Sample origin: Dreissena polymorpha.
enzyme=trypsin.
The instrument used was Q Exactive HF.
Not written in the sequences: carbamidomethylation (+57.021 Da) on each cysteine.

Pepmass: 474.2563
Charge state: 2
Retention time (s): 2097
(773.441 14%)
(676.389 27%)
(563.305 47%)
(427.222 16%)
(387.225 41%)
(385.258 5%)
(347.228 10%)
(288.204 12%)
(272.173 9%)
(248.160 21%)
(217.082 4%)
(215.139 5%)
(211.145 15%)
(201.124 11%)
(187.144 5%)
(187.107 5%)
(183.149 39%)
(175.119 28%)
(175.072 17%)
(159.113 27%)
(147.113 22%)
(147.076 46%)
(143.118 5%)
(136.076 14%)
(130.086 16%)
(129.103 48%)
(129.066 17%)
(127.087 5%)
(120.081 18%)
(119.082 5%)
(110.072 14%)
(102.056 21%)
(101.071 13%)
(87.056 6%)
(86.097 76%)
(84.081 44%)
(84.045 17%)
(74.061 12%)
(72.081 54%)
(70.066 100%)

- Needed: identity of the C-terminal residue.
  Residue: lysine (K).

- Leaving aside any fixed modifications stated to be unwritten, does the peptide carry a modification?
  The answer is no.

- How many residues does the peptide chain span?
  Number of residues: 9.

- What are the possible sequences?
  SSPLSEVTK
Estimated probability: 99%

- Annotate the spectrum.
  70.066: imm P | 72.081: imm V | 74.061: imm T | 84.045: imm E-H2O | 84.081: imm K-NH3 | 86.097: imm L/I | 102.056: imm E | 129.103: y1-H2O | 130.086: y1-NH3 | 147.076: a2 | 147.113: y1 | 175.072: b2 | 183.149: PL-CO internal | 201.124: LS internal | 211.145: PL internal | 217.082: SE internal | 248.160: y2 | 347.228: y3 | 387.225: y7(2+) | 427.222: PLSE internal | 563.305: y5 | 676.389: y6 | 773.441: y7